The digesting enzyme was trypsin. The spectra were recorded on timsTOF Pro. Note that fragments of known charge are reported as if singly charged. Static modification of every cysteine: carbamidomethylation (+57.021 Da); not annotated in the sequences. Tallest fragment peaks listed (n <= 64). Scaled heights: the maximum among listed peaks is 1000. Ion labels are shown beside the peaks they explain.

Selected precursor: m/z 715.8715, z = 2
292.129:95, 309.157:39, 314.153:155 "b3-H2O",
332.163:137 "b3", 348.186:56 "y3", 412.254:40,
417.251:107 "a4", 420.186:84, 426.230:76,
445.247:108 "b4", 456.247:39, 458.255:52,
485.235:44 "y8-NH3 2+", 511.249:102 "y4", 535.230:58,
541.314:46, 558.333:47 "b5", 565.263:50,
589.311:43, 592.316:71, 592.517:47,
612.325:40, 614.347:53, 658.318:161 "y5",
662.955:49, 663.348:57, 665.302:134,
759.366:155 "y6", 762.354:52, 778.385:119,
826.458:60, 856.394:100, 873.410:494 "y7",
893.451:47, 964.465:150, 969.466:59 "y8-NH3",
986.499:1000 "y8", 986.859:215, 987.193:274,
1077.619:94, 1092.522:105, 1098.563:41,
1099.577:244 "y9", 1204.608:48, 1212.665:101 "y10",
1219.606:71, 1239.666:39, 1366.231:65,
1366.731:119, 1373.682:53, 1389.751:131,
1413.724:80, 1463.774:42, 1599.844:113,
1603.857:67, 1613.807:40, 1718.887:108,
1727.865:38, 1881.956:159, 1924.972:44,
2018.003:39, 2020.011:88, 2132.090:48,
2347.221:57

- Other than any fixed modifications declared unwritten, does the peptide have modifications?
  Modifications to report: none.

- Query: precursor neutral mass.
  Applying (m/z − 1.00728) × 2 yields 1429.728 Da.

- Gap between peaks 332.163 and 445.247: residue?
  Between the peaks lies a gap of 113.084, matching leucine or isoleucine (L/I), for which the residue mass is 113.084.

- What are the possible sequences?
  MSLIINTFYSNK (99%)

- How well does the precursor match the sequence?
  The calculated value is m/z 715.8710, and the resulting error is +0.6 ppm.

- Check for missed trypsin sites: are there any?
  No, none.

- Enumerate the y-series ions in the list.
  y3, y4, y5, y6, y7, y8, y9 and y10.

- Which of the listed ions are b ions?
  b3, b4 and b5.